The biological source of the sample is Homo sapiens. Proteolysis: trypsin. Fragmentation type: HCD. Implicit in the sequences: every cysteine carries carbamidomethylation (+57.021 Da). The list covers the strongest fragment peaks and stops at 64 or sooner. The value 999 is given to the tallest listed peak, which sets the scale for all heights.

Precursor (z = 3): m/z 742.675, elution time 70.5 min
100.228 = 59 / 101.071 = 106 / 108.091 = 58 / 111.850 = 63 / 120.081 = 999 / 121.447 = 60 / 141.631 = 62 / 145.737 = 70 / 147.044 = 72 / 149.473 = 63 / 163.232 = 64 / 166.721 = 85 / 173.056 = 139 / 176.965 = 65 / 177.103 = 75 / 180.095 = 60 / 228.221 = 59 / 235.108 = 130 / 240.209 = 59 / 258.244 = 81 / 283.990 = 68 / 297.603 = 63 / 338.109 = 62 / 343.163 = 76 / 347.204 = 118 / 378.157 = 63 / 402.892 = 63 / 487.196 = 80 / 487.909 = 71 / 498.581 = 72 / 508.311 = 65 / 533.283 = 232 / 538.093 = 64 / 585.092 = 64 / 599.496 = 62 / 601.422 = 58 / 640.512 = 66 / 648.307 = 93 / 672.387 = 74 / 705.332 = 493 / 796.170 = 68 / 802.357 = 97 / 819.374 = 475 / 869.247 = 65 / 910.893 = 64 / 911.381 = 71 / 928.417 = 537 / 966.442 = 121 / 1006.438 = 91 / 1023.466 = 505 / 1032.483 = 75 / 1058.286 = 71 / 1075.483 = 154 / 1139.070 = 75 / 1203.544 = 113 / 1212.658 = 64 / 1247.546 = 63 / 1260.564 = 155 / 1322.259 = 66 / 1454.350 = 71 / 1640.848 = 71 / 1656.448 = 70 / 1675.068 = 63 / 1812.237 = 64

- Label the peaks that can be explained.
  imm Q = 101.071, imm F = 120.081, b1 = 173.056, internal SF = 235.108, b3 = 343.163, y3 = 347.204, internal HSFD = 487.196, y4 = 533.283, y5 = 648.307, y6 = 705.332, y7 = 819.374, b8 = 928.417, y8 = 966.442, y9-NH3 = 1006.438, y9 = 1023.466, b9 = 1075.483, b10 = 1203.544, b11 = 1260.564

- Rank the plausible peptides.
  [+43.0058]-EGLVHSFDFQGFNGDWTAR, confident

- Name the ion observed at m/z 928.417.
  m/z 928.417 is due to b8, that is, the first 8 residues (EGLVHSFD), charge 1+.